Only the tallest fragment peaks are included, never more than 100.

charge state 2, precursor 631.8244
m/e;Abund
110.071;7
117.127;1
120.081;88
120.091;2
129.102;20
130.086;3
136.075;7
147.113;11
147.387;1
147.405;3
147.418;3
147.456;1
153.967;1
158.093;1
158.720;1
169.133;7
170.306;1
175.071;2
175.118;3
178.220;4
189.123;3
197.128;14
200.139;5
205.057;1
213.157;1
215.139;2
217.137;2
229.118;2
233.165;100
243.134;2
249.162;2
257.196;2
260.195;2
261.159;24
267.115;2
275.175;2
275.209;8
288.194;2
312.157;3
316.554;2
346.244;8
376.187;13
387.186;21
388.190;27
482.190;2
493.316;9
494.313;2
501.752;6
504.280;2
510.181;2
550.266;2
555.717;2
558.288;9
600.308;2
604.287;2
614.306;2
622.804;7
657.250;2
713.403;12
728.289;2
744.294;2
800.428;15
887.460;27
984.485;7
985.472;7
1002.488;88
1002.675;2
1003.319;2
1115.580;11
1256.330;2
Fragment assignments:
* 147.113 = y1 +K
* 275.209 = y2 +K
* 346.244 = y3 +A
* 493.316 = y4 +F
* 713.403 = y6 +GY
* 800.428 = y7 +S
* 887.460 = y8 +S
* 1002.488 = y9 +D
* 501.752 = y9^2
* 1115.580 = y10 +L
* 558.288 = y10^2
* 261.159 = b2 +FL
* 376.187 = b3 +D
* 129.102 = y1-H2O
* 130.086 = y1-NH3
* 257.196 = y2-H2O
* 984.485 = y9-H2O
* 985.472 = y9-NH3
* 233.165 = a2
* 175.071 = int. SS
* 200.139 = int. AK
* 229.118 = int. LD
* 120.081 = Imm-F
* 136.075 = Imm-Y
* 494.313 = y4 13C
What it could be:
* FLDSSGYFAKK - almost certain
Mods: none
Formula: C60H87N13O17
Calculated monoisotopic mass: 1261.6343 Da
Explained intensity: 75%
Bond coverage: 9 of 10
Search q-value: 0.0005

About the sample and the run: Conditions of this sample: run type: standard; material: synthetic tryptic peptide pool. MS instrument: Orbitrap Fusion ETD | fragmentation: HCD. Origin: chemical peptide synthesis.